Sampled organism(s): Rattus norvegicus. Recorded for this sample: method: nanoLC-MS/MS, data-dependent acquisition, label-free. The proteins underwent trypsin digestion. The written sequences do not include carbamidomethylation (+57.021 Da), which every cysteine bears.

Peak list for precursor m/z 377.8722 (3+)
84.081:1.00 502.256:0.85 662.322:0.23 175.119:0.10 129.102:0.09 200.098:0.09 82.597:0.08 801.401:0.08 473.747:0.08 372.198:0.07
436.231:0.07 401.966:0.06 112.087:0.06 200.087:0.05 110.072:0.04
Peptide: KGQRPENFR
ID confidence: 0.99
Modified residues: none; Molecular formula: C48H78N18O14; Cleavages seen: 5 of 8; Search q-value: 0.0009; Neutral mass: 1130.595 Da; Residues whose order the peaks leave open: Q3-R4, P5-E6, N7-F8
Peak labels: 84.081 -> imm(K-NH3) | 112.087 -> imm(R-NH3) | 175.119 -> y1 | 372.198 -> p-NH3³⁺ | 436.231 -> y3 | 473.747 -> y7²⁺ | 502.256 -> y8²⁺ | 662.322 -> y5 | 801.401 -> y6-NH3